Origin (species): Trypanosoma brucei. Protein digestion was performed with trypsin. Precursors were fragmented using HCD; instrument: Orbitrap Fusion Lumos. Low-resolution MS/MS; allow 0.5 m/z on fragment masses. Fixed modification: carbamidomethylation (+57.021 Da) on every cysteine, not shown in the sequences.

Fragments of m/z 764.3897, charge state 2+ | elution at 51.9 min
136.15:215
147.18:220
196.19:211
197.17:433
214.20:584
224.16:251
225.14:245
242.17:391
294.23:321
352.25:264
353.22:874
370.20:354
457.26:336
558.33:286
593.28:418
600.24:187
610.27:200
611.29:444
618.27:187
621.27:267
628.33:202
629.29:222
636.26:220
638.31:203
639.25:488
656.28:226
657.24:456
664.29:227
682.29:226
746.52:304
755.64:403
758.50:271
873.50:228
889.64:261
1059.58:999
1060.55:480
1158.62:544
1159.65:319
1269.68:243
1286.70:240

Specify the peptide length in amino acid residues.
Peptide length = 13 residues.

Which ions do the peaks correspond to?
147.18 = y1, 294.23 = y2, 457.26 = y3, 558.33 = y4, 758.50 = y6, 873.50 = y7, 1059.58 = y9, 1158.62 = y10, 1286.70 = y11, 242.17 = b2, 370.20 = b3, 1269.68 = y11-NH3, 224.16 = b2-H2O, 352.25 = b3-H2O, 353.22 = b3-NH3, 638.31 = b6-NH3, 214.20 = a2, 755.64 = parent-H2O++, 136.15 = immonium Y, 1060.55 = y9 13C, 1159.65 = y10 13C

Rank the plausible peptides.
QLQVGEDSLTYFK
Assignment confidence: high

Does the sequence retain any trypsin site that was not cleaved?
Zero missed sites.